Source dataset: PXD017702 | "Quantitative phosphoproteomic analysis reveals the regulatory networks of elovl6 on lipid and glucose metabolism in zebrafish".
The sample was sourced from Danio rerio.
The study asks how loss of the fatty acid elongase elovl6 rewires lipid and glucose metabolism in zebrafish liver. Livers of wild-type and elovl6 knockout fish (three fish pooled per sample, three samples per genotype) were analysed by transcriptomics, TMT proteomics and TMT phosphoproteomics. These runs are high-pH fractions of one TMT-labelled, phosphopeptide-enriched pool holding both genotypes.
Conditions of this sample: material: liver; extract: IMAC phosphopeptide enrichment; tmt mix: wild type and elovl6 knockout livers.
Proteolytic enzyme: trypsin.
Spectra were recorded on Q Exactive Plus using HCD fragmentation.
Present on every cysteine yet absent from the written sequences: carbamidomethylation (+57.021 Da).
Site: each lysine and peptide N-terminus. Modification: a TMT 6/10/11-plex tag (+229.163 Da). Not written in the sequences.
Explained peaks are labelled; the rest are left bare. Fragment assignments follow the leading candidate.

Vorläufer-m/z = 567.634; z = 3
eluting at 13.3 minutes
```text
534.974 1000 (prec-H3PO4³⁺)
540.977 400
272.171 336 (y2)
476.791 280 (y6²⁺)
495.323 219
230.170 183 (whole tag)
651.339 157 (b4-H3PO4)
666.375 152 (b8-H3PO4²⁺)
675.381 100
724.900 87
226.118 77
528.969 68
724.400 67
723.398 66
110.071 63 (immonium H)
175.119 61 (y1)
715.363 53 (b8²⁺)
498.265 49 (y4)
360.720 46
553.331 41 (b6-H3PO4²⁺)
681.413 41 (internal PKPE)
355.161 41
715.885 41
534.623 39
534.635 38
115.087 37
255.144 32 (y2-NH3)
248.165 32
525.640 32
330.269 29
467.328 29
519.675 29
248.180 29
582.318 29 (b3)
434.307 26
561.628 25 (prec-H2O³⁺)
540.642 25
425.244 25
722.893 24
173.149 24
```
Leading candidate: THNS(+79.97)PKPEPR [firm, 98%]
Mods: phosphorylation on S4
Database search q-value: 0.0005
Measured neutral mass: 1699.880 Da
Order not shown by the fragments: T1-N3, P5-K6, P7-E8